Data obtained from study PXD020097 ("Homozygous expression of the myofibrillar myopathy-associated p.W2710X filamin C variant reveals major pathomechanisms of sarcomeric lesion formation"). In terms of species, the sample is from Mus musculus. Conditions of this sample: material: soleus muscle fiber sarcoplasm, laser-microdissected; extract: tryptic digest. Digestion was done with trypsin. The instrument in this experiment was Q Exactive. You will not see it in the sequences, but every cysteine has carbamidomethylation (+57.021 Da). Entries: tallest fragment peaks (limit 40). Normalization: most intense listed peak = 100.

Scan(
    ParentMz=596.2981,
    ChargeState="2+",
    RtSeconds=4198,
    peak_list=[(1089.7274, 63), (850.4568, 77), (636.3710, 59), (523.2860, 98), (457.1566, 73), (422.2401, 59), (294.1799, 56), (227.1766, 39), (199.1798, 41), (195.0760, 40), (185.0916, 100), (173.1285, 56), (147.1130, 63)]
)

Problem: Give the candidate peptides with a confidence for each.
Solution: {"DPEDVITGAFK": 0.99}

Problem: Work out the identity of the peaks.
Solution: y1+ at 147.1130; a2+ at 185.0916; b2-H2O+ at 195.0760; y2+ at 294.1799; y4+ at 422.2401; b4+ at 457.1566; y5+ at 523.2860; y6+ at 636.3710; y8+ at 850.4568

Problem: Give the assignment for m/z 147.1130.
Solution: The peak at m/z 147.1130 belongs to y1+, i.e. the last residue (K), charge 1+.

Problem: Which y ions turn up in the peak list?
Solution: y1, y2, y4, y5, y6 and y8.